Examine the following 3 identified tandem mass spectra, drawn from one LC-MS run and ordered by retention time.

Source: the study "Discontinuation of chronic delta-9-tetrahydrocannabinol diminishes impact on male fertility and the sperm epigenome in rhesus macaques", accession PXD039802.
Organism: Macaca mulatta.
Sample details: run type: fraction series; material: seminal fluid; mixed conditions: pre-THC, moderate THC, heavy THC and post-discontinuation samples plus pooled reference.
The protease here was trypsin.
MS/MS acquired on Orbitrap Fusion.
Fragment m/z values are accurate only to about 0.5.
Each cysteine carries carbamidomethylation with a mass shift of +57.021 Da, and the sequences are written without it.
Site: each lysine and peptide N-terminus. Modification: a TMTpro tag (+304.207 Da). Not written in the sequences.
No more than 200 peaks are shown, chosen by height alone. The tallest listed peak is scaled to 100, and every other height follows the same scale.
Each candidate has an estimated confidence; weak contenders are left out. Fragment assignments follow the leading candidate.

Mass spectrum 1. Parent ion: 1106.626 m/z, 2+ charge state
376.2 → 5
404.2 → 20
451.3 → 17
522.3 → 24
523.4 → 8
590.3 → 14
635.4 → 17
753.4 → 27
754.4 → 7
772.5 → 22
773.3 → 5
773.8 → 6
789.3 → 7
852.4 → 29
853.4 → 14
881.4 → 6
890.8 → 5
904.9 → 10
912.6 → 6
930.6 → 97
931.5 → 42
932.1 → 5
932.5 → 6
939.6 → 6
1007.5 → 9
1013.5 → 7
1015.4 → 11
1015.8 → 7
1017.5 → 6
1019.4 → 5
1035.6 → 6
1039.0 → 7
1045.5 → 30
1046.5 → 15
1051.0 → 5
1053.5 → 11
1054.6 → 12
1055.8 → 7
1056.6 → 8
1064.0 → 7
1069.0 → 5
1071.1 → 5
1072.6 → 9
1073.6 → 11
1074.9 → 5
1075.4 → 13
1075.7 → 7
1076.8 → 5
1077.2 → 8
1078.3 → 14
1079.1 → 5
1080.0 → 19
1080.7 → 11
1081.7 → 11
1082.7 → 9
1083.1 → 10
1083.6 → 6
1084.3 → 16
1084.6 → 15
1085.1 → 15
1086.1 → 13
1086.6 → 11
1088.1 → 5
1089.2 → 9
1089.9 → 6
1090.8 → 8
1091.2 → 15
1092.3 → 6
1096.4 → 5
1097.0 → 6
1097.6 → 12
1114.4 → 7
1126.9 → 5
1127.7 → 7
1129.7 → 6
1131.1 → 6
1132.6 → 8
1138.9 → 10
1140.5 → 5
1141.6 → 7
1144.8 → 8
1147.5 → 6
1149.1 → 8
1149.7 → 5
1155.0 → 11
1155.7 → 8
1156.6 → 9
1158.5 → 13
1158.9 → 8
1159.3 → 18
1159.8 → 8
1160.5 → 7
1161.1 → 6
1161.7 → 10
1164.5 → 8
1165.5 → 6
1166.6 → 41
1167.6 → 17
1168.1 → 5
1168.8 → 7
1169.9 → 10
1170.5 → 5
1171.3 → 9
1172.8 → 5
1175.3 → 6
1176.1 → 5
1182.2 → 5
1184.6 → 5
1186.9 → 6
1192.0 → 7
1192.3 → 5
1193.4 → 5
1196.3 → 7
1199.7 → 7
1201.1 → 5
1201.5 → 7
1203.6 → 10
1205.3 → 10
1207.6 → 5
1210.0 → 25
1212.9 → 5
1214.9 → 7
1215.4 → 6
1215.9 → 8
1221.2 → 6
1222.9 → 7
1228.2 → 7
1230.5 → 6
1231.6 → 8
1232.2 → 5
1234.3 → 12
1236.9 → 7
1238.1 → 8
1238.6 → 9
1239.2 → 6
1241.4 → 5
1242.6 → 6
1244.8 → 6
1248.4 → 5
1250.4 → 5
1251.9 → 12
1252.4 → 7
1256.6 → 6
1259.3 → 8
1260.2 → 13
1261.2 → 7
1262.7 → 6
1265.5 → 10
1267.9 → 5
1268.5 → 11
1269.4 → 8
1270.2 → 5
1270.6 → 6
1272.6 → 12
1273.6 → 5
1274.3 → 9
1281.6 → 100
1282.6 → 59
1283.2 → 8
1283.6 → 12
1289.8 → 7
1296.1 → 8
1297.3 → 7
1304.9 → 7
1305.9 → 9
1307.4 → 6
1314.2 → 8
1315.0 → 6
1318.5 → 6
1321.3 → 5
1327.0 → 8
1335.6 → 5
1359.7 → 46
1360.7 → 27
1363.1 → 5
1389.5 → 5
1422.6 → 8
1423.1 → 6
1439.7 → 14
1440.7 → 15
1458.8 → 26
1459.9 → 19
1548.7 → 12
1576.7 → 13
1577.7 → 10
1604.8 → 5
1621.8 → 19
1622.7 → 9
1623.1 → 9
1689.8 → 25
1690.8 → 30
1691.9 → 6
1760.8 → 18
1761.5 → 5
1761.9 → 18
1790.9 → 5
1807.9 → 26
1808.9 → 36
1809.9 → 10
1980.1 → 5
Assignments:
451.3,y1+ +K
522.3,y2+ +A
635.4,y3+ +I
772.5,y4+ +H
930.6,y6+ +GT
1045.5,y7+ +D
1158.5,y8+ +I
1272.6,y9+ +N
1359.7,y10+ +S
1458.8,y11+ +V
1621.8,y12+ +Y
1807.9,y13+ +W
404.2,b1+ +V
590.3,b2+ +W
753.4,b3+ +Y
852.4,b4+ +V
939.6,b5+ +S
1053.5,b6+ +N
1166.6,b7+ +I
1281.6,b8+ +D
1439.7,b10+ +GT
1576.7,b11+ +H
1689.8,b12+ +I
1760.8,b13+ +A
912.6,y6-H2O+
1141.6,y8-NH3+
1604.8,y12-NH3+
1790.9,y13-NH3+
1035.6,b6-H2O+
1422.6,b10-NH3+
376.2,a1+
773.3,y4+ isotope
853.4,b4+ isotope
931.5,y6+ isotope
1046.5,y7+ isotope
1167.6,b7+ isotope
1273.6,y9+ isotope
1282.6,b8+ isotope
1360.7,y10+ isotope
1459.9,y11+ isotope
1577.7,b11+ isotope
1622.7,y12+ isotope
1690.8,b12+ isotope
1808.9,y13+ isotope
Proposed peptide: VWYVSNIDGTHIAK with an M+1 precursor 98%

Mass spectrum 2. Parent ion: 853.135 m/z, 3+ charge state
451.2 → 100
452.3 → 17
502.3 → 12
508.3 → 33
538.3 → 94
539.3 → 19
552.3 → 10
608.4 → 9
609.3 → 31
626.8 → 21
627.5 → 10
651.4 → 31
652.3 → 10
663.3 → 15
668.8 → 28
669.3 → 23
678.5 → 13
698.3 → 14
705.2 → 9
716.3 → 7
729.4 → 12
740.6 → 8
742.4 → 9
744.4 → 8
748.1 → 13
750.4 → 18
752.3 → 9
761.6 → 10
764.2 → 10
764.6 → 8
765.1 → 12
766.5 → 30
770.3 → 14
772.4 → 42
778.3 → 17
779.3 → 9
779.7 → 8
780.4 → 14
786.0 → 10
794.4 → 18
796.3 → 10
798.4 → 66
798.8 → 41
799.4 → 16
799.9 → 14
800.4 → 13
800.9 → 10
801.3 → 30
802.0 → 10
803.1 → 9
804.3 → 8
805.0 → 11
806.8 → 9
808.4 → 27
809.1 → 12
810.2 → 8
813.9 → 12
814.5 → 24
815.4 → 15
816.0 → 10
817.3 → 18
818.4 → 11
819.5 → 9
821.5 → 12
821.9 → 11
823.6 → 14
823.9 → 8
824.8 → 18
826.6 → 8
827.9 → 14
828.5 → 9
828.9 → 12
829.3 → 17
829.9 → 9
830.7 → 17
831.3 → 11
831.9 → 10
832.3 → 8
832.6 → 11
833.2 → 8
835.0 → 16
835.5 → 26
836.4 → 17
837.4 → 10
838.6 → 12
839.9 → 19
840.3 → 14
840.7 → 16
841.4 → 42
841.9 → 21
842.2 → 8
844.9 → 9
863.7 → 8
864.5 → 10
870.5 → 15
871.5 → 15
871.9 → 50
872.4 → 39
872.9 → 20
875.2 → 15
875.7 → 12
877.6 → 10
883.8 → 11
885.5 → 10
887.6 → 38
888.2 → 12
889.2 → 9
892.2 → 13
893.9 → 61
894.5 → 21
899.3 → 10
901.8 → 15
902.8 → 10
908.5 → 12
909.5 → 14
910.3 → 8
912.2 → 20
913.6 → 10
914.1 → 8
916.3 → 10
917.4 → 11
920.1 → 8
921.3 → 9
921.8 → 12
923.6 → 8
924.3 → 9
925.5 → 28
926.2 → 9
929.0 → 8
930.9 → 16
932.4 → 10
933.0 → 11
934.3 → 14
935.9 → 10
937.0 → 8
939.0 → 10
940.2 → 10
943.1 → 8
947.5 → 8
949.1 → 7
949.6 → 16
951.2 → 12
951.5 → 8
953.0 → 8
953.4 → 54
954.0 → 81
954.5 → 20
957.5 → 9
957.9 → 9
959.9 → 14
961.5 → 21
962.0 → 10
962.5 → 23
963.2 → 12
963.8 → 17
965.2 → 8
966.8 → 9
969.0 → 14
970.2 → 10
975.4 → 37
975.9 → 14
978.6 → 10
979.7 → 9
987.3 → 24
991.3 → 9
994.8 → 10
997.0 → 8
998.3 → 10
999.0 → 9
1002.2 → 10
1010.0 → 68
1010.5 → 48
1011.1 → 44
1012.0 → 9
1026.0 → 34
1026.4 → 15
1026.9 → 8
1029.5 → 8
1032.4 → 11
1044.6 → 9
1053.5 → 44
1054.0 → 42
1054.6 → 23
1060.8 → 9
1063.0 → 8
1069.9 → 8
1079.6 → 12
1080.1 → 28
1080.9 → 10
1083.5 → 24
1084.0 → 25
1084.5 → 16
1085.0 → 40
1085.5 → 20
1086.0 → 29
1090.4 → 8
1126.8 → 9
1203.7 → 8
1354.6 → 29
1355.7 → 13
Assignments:
451.2,y1+ +K
538.3,y2+ +S
651.4,y3+ +L
814.5,y4+ +Y
961.5,y5+ +F
1026.4,b7+
1354.6,b10+ +QTV
798.4,b12++ +QI
871.9,b13++ +F
954.0,b14++ +Y
1010.0,b15++ +L
1053.5,b16++ +S
452.3,y1+ isotope
539.3,y2+ isotope
652.3,y3+ isotope
815.4,y4+ isotope
1355.7,b10+ isotope
Proposed peptide: GIDASDYQTVQIFYLSK with an M+1 precursor 90%

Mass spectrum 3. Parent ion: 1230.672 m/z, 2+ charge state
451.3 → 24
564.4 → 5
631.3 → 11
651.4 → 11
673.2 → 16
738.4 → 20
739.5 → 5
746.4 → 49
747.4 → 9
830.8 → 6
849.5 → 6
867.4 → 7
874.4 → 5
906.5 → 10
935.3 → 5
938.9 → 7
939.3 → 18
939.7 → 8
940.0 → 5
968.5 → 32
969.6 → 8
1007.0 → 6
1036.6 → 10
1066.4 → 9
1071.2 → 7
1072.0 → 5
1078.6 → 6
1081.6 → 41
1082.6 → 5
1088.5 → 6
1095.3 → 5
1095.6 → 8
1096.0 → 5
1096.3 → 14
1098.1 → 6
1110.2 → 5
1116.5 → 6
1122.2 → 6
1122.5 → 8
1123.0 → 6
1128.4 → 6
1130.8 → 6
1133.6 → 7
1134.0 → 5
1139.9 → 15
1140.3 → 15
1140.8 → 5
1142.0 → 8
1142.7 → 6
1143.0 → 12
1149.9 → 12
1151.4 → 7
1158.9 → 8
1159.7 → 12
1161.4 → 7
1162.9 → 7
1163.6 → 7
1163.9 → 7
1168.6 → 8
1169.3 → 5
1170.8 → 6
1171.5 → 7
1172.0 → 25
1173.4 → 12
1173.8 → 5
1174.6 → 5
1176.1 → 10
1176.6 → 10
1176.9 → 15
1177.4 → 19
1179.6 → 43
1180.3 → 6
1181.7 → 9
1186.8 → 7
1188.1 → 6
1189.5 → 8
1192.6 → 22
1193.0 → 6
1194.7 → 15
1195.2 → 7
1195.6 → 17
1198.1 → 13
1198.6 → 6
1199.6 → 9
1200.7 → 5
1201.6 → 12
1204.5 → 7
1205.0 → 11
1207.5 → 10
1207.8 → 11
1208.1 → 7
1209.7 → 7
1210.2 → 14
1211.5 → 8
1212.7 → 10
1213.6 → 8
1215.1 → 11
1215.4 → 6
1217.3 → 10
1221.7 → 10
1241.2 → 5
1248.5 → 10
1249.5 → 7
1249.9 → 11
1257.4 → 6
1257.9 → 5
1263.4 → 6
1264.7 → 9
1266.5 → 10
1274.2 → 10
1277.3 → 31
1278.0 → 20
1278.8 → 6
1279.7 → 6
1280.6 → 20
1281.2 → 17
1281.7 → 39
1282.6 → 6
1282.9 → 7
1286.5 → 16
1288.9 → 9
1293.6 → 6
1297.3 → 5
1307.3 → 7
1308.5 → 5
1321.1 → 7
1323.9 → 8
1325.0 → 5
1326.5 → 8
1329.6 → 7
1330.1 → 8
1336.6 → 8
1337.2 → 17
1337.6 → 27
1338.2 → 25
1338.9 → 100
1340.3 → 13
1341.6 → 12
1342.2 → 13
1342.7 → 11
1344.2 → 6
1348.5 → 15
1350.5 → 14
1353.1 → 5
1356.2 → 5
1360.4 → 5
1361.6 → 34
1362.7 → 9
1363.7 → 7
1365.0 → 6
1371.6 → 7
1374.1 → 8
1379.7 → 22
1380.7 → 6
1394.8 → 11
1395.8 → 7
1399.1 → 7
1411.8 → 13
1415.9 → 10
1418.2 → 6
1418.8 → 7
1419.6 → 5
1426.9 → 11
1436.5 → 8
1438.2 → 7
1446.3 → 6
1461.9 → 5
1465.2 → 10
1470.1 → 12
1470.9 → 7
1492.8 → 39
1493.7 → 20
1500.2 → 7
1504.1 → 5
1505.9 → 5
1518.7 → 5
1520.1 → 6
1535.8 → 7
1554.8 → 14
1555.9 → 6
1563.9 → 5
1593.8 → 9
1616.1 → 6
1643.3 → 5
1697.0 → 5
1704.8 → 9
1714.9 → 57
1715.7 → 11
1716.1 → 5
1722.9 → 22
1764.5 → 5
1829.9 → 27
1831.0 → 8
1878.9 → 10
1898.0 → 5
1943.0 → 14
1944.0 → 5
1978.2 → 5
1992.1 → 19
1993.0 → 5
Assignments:
451.3,y1+ +K
564.4,y2+ +L
651.4,y3+ +S
738.4,y4+ +S
867.4,y5+ +E
968.5,y6+ +T
1081.6,y7+ +L
1194.7,y8+ +L
1281.7,y9+ +S
1394.8,y10+ +I
1554.8,y11+ +C
1714.9,y12+ +C
1829.9,y13+ +D
1943.0,y14+ +L
631.3,b3+ +NVL
746.4,b4+ +D
906.5,b5+ +C
1066.4,b6+ +C
1179.6,b7+ +I
1266.5,b8+ +S
1379.7,b9+ +L
1492.8,b10+ +L
1593.8,b11+ +T
1722.9,b12+ +E
1264.7,y9-NH3+
1697.0,y12-H2O+
1248.5,b8-H2O+
1361.6,b9-H2O+
1704.8,b12-H2O+
1878.9,b14-H2O+
1221.7,precursor-H2O++
739.5,y4+ isotope
747.4,b4+ isotope
969.6,y6+ isotope
1082.6,y7+ isotope
1282.6,y9+ isotope
1380.7,b9+ isotope
1395.8,y10+ isotope
1493.7,b10+ isotope
1555.9,y11+ isotope
1715.7,y12+ isotope
1831.0,y13+ isotope
1944.0,y14+ isotope
Proposed peptide: NVLDCCISLLTESSLK 99%